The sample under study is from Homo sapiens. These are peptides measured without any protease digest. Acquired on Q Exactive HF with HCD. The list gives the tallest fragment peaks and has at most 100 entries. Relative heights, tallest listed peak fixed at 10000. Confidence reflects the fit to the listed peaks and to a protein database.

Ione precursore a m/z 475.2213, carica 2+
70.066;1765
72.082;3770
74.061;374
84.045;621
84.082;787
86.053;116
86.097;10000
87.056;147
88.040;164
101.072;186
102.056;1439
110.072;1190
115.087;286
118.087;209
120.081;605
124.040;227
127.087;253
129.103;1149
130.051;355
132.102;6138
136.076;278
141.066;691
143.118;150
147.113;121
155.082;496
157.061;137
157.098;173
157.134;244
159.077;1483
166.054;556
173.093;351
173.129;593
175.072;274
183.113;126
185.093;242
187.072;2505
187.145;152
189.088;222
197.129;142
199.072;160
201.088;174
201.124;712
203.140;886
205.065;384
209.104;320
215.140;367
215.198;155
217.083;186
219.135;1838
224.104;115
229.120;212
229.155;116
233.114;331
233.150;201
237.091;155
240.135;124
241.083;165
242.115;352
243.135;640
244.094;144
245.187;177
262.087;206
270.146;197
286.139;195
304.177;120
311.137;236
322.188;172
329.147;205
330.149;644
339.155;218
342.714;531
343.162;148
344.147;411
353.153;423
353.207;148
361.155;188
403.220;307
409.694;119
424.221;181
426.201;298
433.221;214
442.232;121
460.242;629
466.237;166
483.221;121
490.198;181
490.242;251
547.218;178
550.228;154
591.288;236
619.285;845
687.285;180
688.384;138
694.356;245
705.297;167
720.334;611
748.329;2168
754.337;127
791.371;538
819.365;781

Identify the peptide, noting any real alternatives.
1. GEVGM[Oxidation]GPSSL (near certain)

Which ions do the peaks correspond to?
immonium P = 70.066; immonium V = 72.082; immonium E-H2O = 84.045; immonium L/I = 86.097; immonium E = 102.056; int(GP-CO) = 127.087; int(VG-CO) = 129.103; y1+ = 132.102; int(GP) = 155.082; int(SS-H2O) = 157.061; int(VG) = 157.098; a2+ = 159.077; int(SS) = 175.072; int(PS) = 185.093; b2+ = 187.072; y2-H2O+ = 201.124; int(GM[Oxidation]) = 205.065; y2+ = 219.135; int(GPS-H2O) = 224.104; int(EV) = 229.120; int(GPS) = 242.115; int(GM[Oxidation]G) = 262.087; b3+ = 286.139; int(GPSS) = 329.147; b4+ = 343.162; int(VGM[Oxidation]G) = 361.155; y4+ = 403.220; b5-CH4SO+ = 426.201; y5-H2O+ = 442.232; y5+ = 460.242; b6-CH4SO+ = 483.221; b5+ = 490.198; b6+ = 547.218; b9-CH4SO+ = 754.337